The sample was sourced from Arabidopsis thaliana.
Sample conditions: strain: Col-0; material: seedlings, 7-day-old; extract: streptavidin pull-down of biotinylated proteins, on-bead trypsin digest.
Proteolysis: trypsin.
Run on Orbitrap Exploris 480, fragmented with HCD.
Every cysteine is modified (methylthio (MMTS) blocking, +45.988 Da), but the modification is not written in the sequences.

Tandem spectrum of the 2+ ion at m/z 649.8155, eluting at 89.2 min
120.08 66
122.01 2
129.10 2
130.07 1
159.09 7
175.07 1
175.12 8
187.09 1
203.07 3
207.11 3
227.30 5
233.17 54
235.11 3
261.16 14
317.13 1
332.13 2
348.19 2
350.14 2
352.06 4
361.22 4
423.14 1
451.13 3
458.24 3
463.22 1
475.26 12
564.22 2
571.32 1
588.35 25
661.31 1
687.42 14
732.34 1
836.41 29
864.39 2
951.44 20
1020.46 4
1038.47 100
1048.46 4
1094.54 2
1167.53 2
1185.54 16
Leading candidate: LFSDCVINSVR (confident)
Chemical formula: C55H91N15O17S2 | Mass error: +0.4 ppm | Measured neutral mass: 1297.616 Da
Identified fragments: {"imm(F)": 120.08, "int(SD-CO)": 175.07, "y1": 175.12, "int(SD)": 203.07, "int(FS-CO)": 207.11, "a2": 233.17, "int(FS)": 235.11, "b2": 261.16, "int(FSD-H2O)": 332.13, "b3": 348.19, "int(FSD)": 350.14, "int(SDC)": 352.06, "y3": 361.22, "int(SDCV)": 451.13, "y4-NH3": 458.24, "b4": 463.22, "y4": 475.26, "y5-NH3": 571.32, "y5": 588.35, "y6": 687.42, "y7": 836.41, "y8": 951.44, "y9-H2O": 1020.46, "y9": 1038.47, "y10-H2O": 1167.53, "y10": 1185.54}